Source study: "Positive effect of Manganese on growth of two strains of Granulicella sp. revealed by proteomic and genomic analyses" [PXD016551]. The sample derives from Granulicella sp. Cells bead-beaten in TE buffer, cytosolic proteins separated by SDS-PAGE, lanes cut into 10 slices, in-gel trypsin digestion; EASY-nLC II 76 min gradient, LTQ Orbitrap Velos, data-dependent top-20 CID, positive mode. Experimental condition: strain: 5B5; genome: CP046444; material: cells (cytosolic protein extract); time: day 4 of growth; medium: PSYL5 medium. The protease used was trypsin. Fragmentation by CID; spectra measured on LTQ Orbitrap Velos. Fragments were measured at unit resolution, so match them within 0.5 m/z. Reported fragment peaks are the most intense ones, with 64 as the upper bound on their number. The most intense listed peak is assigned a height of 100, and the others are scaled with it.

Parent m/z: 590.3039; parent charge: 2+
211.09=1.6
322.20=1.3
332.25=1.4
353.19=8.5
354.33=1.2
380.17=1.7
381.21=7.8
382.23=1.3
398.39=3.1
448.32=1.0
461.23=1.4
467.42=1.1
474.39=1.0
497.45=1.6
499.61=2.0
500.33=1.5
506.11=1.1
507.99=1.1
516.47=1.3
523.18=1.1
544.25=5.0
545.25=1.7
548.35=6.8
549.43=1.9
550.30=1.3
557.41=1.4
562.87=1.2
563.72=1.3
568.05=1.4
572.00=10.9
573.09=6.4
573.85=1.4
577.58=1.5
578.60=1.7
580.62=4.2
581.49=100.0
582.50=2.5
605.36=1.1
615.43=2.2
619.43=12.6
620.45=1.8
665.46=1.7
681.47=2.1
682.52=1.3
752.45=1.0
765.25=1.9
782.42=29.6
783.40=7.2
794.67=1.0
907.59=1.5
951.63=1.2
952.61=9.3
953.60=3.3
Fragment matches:
mz,ion
381.21,b4-NH3
382.23,b4-NH3+i
398.39,b4
544.25,b5-NH3
545.25,b5-NH3+i
548.35,y5
549.43,y5+i
581.49,parent-H2O^2
615.43,b6-NH3
619.43,y6
620.45,y6+i
782.42,y7
783.40,y7+i
952.61,y9
953.60,y9+i
Proposed peptide: QVGIYASEGQK (firm, 99%)
Modified residues: none; Mass error: +0.1 ppm; Matched intensity: 71%; Bonds covered: 4 of 10; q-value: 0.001; From protein: Pyruvate dehydrogenase E1 component (HDF16_004463, A0A7W8E5W2); Position in protein: 546-556; Observed mass: 1178.593 Da; Order taken from the database: Q1-V2, G3-I4, S7-K11